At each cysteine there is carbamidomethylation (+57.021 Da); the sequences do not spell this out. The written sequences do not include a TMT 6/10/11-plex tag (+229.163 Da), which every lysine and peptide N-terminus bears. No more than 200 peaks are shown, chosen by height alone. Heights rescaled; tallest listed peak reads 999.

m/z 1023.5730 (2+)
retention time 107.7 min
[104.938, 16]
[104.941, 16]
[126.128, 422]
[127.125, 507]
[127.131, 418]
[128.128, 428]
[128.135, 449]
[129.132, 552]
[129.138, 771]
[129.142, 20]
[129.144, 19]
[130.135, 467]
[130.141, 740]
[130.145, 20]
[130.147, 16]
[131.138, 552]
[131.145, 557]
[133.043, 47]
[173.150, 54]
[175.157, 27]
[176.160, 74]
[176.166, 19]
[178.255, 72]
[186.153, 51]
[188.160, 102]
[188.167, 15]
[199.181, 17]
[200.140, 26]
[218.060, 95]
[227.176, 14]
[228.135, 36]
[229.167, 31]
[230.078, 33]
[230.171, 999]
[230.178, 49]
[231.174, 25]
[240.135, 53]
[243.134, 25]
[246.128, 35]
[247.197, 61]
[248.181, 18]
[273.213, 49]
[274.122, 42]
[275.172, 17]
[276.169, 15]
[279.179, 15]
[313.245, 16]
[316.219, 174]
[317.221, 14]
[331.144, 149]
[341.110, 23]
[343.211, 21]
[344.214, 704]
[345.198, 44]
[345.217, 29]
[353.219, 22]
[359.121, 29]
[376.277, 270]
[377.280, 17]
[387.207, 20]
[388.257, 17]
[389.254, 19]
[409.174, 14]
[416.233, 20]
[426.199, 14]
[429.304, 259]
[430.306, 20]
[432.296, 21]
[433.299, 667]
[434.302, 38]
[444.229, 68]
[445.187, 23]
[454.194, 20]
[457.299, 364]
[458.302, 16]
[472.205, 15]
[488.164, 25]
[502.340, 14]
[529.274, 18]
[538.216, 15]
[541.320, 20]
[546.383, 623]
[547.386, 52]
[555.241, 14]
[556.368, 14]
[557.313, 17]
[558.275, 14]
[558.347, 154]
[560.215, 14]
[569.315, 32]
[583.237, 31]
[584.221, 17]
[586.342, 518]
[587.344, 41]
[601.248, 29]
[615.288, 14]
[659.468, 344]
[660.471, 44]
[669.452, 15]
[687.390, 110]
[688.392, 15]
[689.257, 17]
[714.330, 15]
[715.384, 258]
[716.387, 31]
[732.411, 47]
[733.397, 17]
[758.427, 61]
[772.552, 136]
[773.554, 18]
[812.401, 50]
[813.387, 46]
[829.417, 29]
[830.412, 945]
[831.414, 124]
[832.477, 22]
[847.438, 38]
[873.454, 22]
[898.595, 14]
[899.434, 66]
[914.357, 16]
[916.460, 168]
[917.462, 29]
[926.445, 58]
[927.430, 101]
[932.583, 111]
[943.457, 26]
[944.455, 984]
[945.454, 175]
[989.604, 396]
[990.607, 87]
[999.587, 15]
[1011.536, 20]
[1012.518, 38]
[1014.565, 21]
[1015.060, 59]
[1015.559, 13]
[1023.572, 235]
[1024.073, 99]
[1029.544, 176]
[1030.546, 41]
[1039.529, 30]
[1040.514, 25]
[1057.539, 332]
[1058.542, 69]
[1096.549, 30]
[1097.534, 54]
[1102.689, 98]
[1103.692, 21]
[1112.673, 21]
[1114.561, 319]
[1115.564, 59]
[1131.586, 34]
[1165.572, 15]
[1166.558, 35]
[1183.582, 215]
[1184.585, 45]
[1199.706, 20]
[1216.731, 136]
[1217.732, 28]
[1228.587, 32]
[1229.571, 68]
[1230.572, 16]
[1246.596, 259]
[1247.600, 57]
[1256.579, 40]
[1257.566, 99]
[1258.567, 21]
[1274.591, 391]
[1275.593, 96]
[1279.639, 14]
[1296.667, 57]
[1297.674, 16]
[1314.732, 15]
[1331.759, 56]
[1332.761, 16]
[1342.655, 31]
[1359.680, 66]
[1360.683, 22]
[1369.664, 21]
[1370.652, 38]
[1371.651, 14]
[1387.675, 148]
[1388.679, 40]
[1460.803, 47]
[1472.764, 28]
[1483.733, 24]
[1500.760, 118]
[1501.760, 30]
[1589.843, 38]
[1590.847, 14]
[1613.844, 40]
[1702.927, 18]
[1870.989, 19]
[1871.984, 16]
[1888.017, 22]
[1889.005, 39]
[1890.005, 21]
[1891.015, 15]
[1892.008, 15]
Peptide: NLEEDNIGCIILGK
How sure: very high
Modified residues: only the fixed ones
Formula: C83[13C]8H154N20[15N]2O28S
Calculated mass: 2045.1233 Da
Error: +4.0 ppm
Share of listed intensity explained: 89%
Bonds covered: 13 of 13
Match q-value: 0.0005
Taxon: Desulfitobacterium hafniense
Termini: one end was not made by the enzyme
Residues the ladder does not order: none
Interpreted peaks:
376.28  y1
433.30  y2
546.38  y3
659.47  y4
772.55  y5
932.58  y6
989.60  y7
1102.69  y8
1216.73  y9
1331.76  y10
1460.80  y11
1589.84  y12
1702.93  y13
344.21  b1
457.30  b2
586.34  b3
715.38  b4
830.41  b5
944.46  b6
1057.54  b7
1114.56  b8
1274.59  b9
1387.68  b10
1500.76  b11
1613.84  b12
1199.71  y9-NH3
1314.73  y10-NH3
569.32  b3-NH3
812.40  b5-H2O
813.39  b5-NH3
926.45  b6-H2O
927.43  b6-NH3
1039.53  b7-H2O
1040.51  b7-NH3
1096.55  b8-H2O
1097.53  b8-NH3
1256.58  b9-H2O
1257.57  b9-NH3
1369.66  b10-H2O
1370.65  b10-NH3
1483.73  b11-NH3
316.22  a1
429.30  a2
558.35  a3
687.39  a4
916.46  a6
1029.54  a7
1246.60  a9
1359.68  a10
1472.76  a11
1014.57  p-H2O^2
1015.06  p-NH3^2
1023.57  p^2
199.18  int. II-CO
200.14  int. NI-CO
218.06  int. GC
227.18  int. II
228.14  int. NI
230.08  int. DN
243.13  int. LE
246.13  int. CI-CO
274.12  int. CI
331.14  int. IGC
341.11  int. EDN-H2O
359.12  int. EDN
387.21  int. CII
444.23  int. IGCI
445.19  int. NIGC
472.21  int. EDNI
488.16  int. EEDN
133.04  immonium C(cam)
230.17  cleaved tag
126.13  reporter
127.13  reporter
127.13  reporter
128.13  reporter
128.14  reporter
129.13  reporter
129.14  reporter
129.14  reporter
129.14  reporter
130.14  reporter
130.14  reporter
130.15  reporter
130.15  reporter
131.14  reporter
131.15  reporter
231.17  cleaved tag 13C
317.22  a1 13C
345.22  b1 13C
377.28  y1 13C
430.31  a2 13C
434.30  y2 13C
458.30  b2 13C
547.39  y3 13C
587.34  b3 13C
660.47  y4 13C
688.39  a4 13C
716.39  b4 13C
773.55  y5 13C
831.41  b5 13C
917.46  a6 13C
945.45  b6 13C
990.61  y7 13C
1015.56  p-NH3^2 13C
1024.07  p^2 13C
1030.55  a7 13C
1058.54  b7 13C
1103.69  y8 13C
1115.56  b8 13C
1217.73  y9 13C
1247.60  a9 13C
1258.57  b9-NH3 13C
1275.59  b9 13C
1332.76  y10 13C
1360.68  a10 13C
1371.65  b10-NH3 13C
1388.68  b10 13C
1501.76  b11 13C
1590.85  y12 13C

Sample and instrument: Derived from Desulfitobacterium hafniense DCB-2. Experimental condition: strain: DCB-2; material: cells; extract: OFF-Gel peptide fraction; fraction: 01. The sample was digested using trypsin. Instrument used: Orbitrap Fusion Lumos. Fragmentation used: HCD.